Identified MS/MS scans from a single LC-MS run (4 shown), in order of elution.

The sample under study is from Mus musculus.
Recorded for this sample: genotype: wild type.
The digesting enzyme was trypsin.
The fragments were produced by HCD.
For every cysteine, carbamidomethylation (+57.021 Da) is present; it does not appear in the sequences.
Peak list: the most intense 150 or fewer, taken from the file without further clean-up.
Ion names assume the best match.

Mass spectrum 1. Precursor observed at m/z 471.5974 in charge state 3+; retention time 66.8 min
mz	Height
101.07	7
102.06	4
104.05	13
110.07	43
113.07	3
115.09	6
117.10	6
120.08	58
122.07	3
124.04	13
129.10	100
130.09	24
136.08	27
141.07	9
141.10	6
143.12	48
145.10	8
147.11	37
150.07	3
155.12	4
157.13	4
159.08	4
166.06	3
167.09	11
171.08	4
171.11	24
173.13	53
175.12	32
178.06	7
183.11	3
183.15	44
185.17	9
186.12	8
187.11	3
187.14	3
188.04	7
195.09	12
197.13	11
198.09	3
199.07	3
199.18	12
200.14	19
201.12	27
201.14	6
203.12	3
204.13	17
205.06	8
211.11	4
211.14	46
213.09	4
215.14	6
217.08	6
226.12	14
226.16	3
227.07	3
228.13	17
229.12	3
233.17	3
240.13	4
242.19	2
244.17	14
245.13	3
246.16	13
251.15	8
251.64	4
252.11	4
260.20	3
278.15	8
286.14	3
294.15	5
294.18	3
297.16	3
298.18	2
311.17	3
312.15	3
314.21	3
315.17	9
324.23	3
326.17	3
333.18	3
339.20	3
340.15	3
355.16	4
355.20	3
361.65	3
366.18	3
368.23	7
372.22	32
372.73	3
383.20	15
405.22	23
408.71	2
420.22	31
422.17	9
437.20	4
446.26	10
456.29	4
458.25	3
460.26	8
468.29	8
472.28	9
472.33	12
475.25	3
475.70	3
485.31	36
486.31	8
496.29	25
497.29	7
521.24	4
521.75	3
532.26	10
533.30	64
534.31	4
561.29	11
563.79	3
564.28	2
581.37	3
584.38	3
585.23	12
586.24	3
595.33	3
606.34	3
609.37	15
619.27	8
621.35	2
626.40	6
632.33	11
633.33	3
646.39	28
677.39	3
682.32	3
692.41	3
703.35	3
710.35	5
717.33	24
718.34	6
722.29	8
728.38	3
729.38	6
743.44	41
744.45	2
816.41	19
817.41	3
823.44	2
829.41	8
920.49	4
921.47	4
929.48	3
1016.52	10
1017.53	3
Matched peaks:
immonium E	102.06
y(1)-H2O	129.10
y(1)-NH3	130.09
y(1)	147.11
y(3)++	167.09
y(2)-H2O	186.12
y(2)-NH3	187.11
y(2)	204.13
b(4)-NH3++	240.13
y(3)-H2O	315.17
y(3)	333.18
b(3)-NH3	366.18
b(3)	383.20
y(4)	446.26
a(4)	468.29
b(4)	496.29
y(5)	561.29
b(5)	609.37
y(6)	632.33
y(6) M+1	633.33
b(6)-H2O	692.41
y(7)	703.35
Call: RPELLTAADLEGK
Est. probability: 0.90
Calculated monoisotopic mass: 1411.7671 Da
Precursor error: +2.3 ppm

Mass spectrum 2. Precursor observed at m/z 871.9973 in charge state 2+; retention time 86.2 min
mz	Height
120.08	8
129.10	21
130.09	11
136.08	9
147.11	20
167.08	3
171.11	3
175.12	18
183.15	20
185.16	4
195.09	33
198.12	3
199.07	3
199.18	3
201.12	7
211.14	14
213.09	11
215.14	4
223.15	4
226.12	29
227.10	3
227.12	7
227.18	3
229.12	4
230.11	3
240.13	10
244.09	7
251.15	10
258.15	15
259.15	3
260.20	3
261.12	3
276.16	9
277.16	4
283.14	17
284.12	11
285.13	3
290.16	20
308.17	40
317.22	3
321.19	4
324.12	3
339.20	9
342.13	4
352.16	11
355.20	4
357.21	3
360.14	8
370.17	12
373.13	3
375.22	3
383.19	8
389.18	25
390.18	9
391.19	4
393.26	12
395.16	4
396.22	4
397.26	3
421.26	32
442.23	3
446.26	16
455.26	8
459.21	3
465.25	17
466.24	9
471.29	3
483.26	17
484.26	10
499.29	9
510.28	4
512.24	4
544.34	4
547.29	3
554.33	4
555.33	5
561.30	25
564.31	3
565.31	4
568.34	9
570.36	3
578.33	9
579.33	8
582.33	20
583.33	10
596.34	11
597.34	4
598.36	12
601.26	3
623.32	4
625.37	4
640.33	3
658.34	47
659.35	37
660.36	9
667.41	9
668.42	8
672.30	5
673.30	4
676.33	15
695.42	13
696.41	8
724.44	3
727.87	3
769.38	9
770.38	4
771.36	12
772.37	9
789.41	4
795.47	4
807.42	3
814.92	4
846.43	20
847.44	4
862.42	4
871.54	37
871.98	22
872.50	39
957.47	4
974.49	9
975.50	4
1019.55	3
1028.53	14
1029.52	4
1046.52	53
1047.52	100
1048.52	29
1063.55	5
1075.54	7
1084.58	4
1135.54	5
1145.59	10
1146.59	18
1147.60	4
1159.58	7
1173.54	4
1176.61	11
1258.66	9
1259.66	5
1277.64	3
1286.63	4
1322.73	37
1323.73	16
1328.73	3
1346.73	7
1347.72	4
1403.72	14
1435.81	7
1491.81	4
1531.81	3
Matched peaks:
y(1)-H2O	129.10
y(1)-NH3	130.09
y(1)	147.11
b(2)	195.09
y(2)	260.20
b(3)-H2O	290.16
b(3)	308.17
a(4)	393.26
y(3)	397.26
b(4)	421.26
int. VVEH	465.25
b(10)++	510.28
y(5)	625.37
y(6)	724.44
y(7)	795.47
b(10)	1019.55
y(12)	1322.73
y(12) M+1	1323.73
b(13)-H2O	1328.73
b(13)	1346.73
b(13) M+1	1347.72
y(13)	1435.81
Call: HGLLPSETIAVVEHIK
Est. probability: 0.99
Calculated monoisotopic mass: 1741.9727 Da
Precursor error: +4.2 ppm

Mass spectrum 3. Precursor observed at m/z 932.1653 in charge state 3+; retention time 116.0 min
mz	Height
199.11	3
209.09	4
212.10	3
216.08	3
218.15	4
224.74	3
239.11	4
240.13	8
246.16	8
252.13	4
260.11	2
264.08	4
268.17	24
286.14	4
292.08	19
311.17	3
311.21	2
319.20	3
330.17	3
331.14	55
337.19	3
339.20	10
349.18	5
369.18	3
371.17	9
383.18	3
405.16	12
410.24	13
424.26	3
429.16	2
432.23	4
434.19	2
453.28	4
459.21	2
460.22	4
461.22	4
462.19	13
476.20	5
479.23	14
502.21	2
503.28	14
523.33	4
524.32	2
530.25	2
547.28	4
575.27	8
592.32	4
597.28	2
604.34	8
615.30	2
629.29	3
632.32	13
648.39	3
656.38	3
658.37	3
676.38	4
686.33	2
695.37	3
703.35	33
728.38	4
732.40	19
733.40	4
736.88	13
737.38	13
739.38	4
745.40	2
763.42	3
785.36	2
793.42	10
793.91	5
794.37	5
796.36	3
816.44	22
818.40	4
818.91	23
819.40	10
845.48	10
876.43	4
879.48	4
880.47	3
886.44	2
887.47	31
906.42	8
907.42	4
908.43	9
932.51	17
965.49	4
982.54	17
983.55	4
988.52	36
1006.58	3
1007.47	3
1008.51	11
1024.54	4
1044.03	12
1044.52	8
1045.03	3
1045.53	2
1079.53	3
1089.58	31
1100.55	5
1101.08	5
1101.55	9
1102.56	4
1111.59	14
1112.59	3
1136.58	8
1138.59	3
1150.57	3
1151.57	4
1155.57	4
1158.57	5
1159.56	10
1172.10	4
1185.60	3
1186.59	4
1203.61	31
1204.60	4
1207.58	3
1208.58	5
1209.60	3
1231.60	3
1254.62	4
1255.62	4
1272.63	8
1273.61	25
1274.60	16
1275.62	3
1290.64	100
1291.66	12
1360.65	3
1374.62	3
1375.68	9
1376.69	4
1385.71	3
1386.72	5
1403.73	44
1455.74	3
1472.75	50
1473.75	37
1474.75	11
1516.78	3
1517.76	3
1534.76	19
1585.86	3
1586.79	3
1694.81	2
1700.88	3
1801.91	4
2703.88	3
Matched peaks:
b(4)-NH3	337.19
y(3)	349.18
b(10)-NH3++	432.23
b(5)	453.28
y(6)	604.34
y(13)-NH3++	728.38
y(7)	732.40
y(7) M+1	733.40
y(13)++	736.88
y(13)++ M+1	737.38
y(14)++	793.42
y(8)	845.48
y(9)	982.54
y(9) M+1	983.55
y(19)++	1044.03
y(19)++ M+1	1044.52
y(19)++ M+2	1045.03
y(19)++ M+3	1045.53
y(20)++	1100.55
y(10)	1111.59
y(10) M+1	1112.59
y(12)	1375.68
y(12) M+1	1376.69
y(13)-NH3	1455.74
y(13)	1472.75
y(13) M+1	1473.75
y(13) M+2	1474.75
y(14)	1585.86
y(15)	1700.88
y(16)	1801.91
Call: GKPAVAALGDLTDLPTYEHIQAALSSR
Est. probability: 0.99
Calculated monoisotopic mass: 2793.4661 Da
Precursor error: +2.8 ppm
Another precursor seems to contribute: AVCMLSNTTAIAEAWAR (2+), giving y(2) 246.16, b(3) 331.14, b(4) 462.19, y(4) 503.28, b(5) 575.27, y(5) 632.32, y(6) 703.35, y(7) 816.44, y(8) 887.47, y(9) 988.52, y(10) 1089.58, y(11) 1203.61, y(12) 1290.64, y(13) 1403.73, y(15) 1694.81

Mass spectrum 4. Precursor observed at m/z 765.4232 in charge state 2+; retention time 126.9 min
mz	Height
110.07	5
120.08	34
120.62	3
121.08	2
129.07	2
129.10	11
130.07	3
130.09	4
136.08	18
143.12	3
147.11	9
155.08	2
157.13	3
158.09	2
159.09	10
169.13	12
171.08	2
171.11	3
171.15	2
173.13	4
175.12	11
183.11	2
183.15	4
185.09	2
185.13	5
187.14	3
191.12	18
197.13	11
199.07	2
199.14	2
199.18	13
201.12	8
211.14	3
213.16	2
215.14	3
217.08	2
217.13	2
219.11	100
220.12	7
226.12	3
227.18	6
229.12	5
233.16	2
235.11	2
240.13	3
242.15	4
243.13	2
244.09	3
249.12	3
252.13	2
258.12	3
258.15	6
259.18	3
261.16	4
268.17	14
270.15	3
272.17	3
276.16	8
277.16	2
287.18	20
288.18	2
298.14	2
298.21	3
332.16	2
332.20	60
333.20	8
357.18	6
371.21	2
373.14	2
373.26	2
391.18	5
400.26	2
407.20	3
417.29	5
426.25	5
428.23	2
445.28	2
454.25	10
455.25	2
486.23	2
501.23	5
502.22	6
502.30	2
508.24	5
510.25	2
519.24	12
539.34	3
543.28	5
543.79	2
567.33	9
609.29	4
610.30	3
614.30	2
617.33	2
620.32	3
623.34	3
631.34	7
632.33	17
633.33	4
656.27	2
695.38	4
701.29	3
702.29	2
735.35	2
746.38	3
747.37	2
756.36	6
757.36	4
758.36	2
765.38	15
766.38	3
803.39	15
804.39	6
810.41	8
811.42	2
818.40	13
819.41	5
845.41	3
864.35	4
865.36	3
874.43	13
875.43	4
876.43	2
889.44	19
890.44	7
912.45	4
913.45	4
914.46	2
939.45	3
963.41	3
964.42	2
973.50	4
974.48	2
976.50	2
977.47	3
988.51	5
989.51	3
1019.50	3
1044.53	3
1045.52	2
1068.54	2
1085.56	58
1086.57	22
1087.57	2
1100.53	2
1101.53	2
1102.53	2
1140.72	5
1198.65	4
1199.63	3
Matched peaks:
immonium F	120.08
immonium F M+1	121.08
y(1)-H2O	129.10
y(1)-NH3	130.09
int. VA-CO	143.12
y(1)	147.11
int. AL-CO	157.13
immonium W	159.09
int. PV-CO	169.13
int. VA	171.11
int. LP-CO	183.15
int. AL	185.13
a(2)	191.12
int. PV	197.13
int. LL-CO	199.18
int. LP	211.14
b(2)	219.11
b(2) M+1	220.12
int. LL	227.18
int. LQ	242.15
int. AW	258.12
y(2)-H2O	258.15
int. PVA	268.17
y(2)	276.16
y(2) M+1	277.16
int. ALL	298.21
b(3)	332.20
b(3) M+1	333.20
int. LQD	357.18
int. AWL	371.21
y(3)	391.18
a(4)	417.29
b(4)	445.28
int. PVAW	454.25
int. PVAW M+1	455.25
y(4)-H2O	501.23
y(4)-NH3	502.22
y(4)	519.24
y(9)++	543.28
y(9)++ M+1	543.79
int. PVAWL	567.33
y(5)	632.33
y(5) M+1	633.33
int. PVAWLQ	695.38
y(6)	818.40
y(6) M+1	819.41
y(7)	889.44
y(7) M+1	890.44
y(8)	988.51
y(8) M+1	989.51
y(9)-NH3	1068.54
y(9)	1085.56
y(9) M+1	1086.57
y(9) M+2	1087.57
y(10)	1198.65
Call: FALLPVAWLQDEK
Est. probability: 0.99
Calculated monoisotopic mass: 1528.8290 Da
Precursor error: +1.9 ppm